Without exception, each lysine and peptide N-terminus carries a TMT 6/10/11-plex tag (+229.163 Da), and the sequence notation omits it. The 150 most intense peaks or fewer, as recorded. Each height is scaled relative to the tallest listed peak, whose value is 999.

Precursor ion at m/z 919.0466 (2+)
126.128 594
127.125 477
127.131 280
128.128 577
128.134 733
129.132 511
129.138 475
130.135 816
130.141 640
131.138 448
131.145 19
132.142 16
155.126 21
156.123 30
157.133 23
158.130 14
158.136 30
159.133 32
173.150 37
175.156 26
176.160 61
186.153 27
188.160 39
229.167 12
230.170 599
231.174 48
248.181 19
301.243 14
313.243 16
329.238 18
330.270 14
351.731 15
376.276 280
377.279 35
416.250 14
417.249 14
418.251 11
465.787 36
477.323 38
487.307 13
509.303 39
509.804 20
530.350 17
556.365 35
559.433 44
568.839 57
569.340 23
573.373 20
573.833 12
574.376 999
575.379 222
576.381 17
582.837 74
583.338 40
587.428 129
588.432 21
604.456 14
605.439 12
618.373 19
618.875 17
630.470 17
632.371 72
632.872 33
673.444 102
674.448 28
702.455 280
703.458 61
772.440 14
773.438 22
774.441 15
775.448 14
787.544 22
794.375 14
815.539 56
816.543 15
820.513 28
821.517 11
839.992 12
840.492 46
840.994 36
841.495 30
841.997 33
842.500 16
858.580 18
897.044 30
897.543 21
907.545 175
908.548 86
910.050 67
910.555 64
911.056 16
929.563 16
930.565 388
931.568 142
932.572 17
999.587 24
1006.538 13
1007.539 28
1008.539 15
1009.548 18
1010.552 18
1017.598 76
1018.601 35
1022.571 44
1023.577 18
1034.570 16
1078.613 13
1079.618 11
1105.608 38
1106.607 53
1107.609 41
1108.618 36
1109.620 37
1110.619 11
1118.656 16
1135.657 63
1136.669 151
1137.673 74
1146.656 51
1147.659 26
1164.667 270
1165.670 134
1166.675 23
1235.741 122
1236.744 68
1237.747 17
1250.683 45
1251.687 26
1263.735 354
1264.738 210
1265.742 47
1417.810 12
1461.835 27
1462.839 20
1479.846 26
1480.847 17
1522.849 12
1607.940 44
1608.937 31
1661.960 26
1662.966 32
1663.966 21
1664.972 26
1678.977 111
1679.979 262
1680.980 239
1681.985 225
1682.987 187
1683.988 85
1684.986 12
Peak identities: 376.276 y1 +K, 477.323 y2 +T, 574.376 y3 +P, 673.444 y4 +V, 820.513 y5 +F, 907.545 y6 +S, 1022.571 y7 +D, 1135.657 y8 +I, 1250.683 y9 +D, 587.428 b1 +K, 702.455 b2 +D, 815.539 b3 +I, 930.565 b4 +D, 1017.598 b5 +S, 509.303 b5++, 1164.667 b6 +F, 582.837 b6++, 1263.735 b7 +V, 632.371 b7++, 1461.835 b9 +PT, 556.365 y3-H2O, 999.587 b5-H2O, 1146.656 b6-H2O, 573.833 b6-H2O++, 559.433 a1, 787.544 a3, 1136.669 a6, 1235.741 a7, 910.050 parent-H2O++, 230.170 intact tag, 126.128 reporter ion, 127.125 reporter ion, 127.131 reporter ion, 128.128 reporter ion, 128.134 reporter ion, 129.132 reporter ion, 129.138 reporter ion, 130.135 reporter ion, 130.141 reporter ion, 131.138 reporter ion, 131.145 reporter ion, 132.142 reporter ion M+1, 231.174 intact tag M+1, 377.279 y1 M+1, 509.804 b5++ M+1, 575.379 y3 M+1, 576.381 y3 M+2, 583.338 b6++ M+1, 588.432 b1 M+1, 632.872 b7++ M+1, 674.448 y4 M+1, 703.458 b2 M+1, 816.543 b3 M+1, 821.517 y5 M+1, 908.548 y6 M+1, 910.555 parent-H2O++ M+1, 911.056 parent-H2O++ M+2, 931.568 b4 M+1, 932.572 b4 M+2, 1018.601 b5 M+1, 1023.577 y7 M+1, 1137.673 a6 M+1, 1147.659 b6-H2O M+1, 1165.670 b6 M+1, 1166.675 b6 M+2, 1236.744 a7 M+1, 1237.747 a7 M+2, 1251.687 y9 M+1, 1264.738 b7 M+1, 1265.742 b7 M+2, 1462.839 b9 M+1
Matches:
1. KDIDSFVPTK (prob. 99%)
Molecular formula: C76[13C]12H144N15[15N]3O23
Calculated mass: 1836.0965 Da
Precursor mass error: -9.7 ppm
Precursor neutral mass: 1836.079 Da

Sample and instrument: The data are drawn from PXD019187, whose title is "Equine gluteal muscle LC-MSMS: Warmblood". Sample source (organism): Equus caballus. Recorded for this sample: strain: Warmblood; material: gluteus medius muscle; mixed groups: myofibrillar myopathy and control horses in one TMT10 set; extract: RIPA buffer protein extract, tryptic peptides. Digest: trypsin. What were the spectra measured on? Q Exactive HF.